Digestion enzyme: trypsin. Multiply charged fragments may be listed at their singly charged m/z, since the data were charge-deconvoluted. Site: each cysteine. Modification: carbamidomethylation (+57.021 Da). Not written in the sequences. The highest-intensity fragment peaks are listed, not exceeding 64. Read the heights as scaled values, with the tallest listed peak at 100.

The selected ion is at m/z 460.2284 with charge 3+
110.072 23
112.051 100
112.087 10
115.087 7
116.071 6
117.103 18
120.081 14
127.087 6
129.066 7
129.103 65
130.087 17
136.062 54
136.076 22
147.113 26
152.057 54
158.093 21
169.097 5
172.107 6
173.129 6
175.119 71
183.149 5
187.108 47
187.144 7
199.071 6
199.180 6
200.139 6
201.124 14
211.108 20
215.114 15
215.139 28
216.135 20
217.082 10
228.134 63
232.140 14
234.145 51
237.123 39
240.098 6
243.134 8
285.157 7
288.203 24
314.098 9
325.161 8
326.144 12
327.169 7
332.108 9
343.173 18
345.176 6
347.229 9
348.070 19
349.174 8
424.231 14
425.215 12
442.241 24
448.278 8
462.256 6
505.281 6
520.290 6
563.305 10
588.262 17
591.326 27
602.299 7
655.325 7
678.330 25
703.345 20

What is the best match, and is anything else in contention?
1. SKEQDLDDTLSK (0.99)

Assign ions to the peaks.
129.103: y1-H2O; 130.087: y1-NH3; 147.113: y1; 216.135: b2; 234.145: y2; 237.123: b4++; 327.169: b3-H2O; 345.176: b3; 347.229: y3; 448.278: y4; 563.305: y5; 588.262: b5; 678.330: y6

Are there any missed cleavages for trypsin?
1, C-terminal to K2.

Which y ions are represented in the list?
y1, y2, y3, y4, y5 and y6.